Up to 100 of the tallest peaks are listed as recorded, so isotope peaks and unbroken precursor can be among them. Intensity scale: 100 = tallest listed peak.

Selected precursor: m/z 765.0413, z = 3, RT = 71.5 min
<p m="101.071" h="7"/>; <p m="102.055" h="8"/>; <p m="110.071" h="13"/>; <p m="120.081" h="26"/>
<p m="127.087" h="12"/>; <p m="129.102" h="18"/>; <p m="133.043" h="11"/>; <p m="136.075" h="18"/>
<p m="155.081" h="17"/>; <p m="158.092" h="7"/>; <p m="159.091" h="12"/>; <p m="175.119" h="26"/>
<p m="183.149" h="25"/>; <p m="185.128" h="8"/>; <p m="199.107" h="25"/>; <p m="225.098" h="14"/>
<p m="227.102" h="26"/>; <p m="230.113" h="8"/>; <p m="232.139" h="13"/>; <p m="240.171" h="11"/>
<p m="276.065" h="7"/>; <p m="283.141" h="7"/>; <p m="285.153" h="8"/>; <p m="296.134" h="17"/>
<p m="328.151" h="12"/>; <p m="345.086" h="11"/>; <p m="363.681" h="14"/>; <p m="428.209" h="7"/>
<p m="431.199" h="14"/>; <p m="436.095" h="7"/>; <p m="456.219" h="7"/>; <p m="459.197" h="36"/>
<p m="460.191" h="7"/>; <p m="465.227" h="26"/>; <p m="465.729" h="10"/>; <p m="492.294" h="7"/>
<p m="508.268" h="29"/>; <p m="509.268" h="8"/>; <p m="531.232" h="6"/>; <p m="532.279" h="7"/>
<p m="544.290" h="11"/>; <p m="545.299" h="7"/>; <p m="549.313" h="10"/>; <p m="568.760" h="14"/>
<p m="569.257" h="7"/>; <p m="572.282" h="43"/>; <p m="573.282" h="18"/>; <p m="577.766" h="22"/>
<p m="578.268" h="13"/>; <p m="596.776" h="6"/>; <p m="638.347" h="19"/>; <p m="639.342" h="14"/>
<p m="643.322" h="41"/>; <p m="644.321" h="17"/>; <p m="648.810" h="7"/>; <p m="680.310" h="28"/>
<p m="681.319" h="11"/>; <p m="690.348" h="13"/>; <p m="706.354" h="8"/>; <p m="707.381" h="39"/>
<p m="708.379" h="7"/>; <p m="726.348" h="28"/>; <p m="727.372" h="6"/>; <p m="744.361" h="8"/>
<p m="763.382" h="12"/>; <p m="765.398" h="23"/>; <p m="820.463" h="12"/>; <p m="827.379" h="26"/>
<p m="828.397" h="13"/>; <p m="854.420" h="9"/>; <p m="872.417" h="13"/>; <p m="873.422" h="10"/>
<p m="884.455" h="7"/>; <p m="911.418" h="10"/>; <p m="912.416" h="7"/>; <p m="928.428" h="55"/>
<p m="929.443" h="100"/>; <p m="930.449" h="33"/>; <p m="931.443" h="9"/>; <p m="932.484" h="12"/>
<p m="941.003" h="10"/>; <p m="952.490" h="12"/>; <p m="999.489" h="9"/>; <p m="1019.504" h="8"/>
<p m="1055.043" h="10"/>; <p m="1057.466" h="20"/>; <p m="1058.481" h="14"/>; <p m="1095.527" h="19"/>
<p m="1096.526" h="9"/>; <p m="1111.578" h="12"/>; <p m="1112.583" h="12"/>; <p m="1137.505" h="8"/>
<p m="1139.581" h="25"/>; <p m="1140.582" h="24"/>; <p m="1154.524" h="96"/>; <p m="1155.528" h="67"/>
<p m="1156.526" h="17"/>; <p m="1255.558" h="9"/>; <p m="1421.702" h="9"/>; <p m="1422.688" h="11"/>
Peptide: QNAYIAT(-18.01)QGPLPETFGDFWR, 75%
Precursor neutral mass: 2292.102 Da
Fragment ions:
m/z 101.071: a1
m/z 102.055: immonium E
m/z 120.081: immonium F
m/z 127.087: int(AT(-18.01)-CO)
m/z 136.075: immonium Y
m/z 155.081: int(AT(-18.01))
m/z 158.092: y1-NH3
m/z 159.091: immonium W
m/z 175.119: y1
m/z 185.128: int(IA)
m/z 199.107: int(PE-CO)
m/z 225.098: b2-H2O
m/z 227.102: int(PE)
m/z 283.141: int(AT(-18.01)Q)
m/z 296.134: b3-H2O
m/z 328.151: int(PET)
m/z 459.197: b4-H2O
m/z 508.268: y3
m/z 509.268: y3 isotope
m/z 568.760: y9-H2O²⁺
m/z 569.257: y9-H2O²⁺ isotope
m/z 572.282: b5-H2O
m/z 573.282: b5-H2O isotope
m/z 577.766: y9²⁺
m/z 578.268: y9²⁺ isotope
m/z 643.322: b6-H2O
m/z 644.321: b6-H2O isotope
m/z 680.310: y5
m/z 681.319: y5 isotope
m/z 726.348: b7-H2O
m/z 744.361: b7
m/z 827.379: y6
m/z 854.420: b8-H2O
m/z 872.417: b8
m/z 873.422: b8 isotope
m/z 928.428: y7
m/z 929.443: b9
m/z 930.449: b9 isotope
m/z 1057.466: y8
m/z 1111.578: a11
m/z 1112.583: a11 isotope
m/z 1137.505: y9-NH3
m/z 1139.581: b11
m/z 1140.582: b11 isotope
m/z 1154.524: y9
m/z 1155.528: y9 isotope
m/z 1156.526: y9 2nd isotope

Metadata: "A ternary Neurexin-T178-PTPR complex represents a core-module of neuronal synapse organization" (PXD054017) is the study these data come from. The study covers Mus musculus and Rattus norvegicus. Digestion: trypsin.